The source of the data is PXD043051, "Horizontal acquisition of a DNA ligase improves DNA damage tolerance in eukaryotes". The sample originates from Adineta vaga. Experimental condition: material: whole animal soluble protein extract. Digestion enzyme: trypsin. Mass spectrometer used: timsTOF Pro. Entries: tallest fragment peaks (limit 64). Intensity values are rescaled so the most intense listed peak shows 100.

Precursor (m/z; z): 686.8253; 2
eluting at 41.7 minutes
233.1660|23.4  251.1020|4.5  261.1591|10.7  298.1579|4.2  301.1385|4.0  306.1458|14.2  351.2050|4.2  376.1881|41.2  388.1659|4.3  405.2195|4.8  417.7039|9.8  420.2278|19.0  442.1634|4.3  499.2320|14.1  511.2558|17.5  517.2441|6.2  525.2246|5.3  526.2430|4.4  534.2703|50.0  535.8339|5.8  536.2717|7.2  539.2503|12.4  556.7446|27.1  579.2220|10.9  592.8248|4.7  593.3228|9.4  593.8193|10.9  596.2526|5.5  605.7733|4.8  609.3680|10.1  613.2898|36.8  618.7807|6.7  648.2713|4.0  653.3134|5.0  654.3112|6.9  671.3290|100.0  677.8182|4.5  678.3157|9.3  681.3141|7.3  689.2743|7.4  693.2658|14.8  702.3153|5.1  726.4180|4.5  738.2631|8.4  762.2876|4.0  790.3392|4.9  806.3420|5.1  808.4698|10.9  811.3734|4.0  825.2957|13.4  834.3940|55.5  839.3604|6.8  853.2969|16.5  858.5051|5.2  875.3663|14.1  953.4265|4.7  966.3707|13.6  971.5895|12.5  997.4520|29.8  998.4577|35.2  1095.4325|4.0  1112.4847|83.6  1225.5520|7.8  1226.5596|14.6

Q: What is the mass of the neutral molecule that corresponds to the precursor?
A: The value is 1371.636 Da, the product of (m/z − 1.00728) and 2.

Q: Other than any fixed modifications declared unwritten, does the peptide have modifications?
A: Yes, this peptide carries carbamidomethylation on C8.

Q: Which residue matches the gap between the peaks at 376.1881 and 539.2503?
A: That is a gap of 163.0622, so it matches tyrosine (Y) (residue mass 163.0633).

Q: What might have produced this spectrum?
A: FLDYYHNC[+57.0215]LK (confidence 0.99)

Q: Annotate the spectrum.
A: 420.2278 [y3 +C[+57.0215]LK] | 534.2703 [y4 +N] | 671.3290 [y5 +H] | 834.3940 [y6 +Y] | 417.7039 [y6^2+] | 997.4520 [y7 +Y] | 499.2320 [y7^2+] | 1112.4847 [y8 +D] | 556.7446 [y8^2+] | 1225.5520 [y9 +L] | 613.2898 [y9^2+] | 261.1591 [b2 +FL] | 376.1881 [b3 +D] | 539.2503 [b4 +Y] | 702.3153 [b5 +Y] | 953.4265 [b7 +HN] | 517.2441 [y4-17] | 654.3112 [y5-17] | 1095.4325 [b8-18] | 233.1660 [a2] | 511.2558 [a4] | 677.8182 [precursor-18^2+] | 678.3157 [precursor-17^2+] | 388.1659 [internal-NC[+57.0215]L] | 442.1634 [internal-DYY] | 525.2246 [internal-HNC[+57.0215]L] | 579.2220 [internal-DYYH] | 998.4577 [y7 13C]

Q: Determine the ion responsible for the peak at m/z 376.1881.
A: m/z 376.1881 is due to b3, that is, the first 3 residues (FLD), charge 1+.

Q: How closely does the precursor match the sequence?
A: m/z (calc) = 686.8214; error = +5.7 ppm.

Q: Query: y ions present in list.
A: y3, y4, y5, y6, y7, y8 and y9.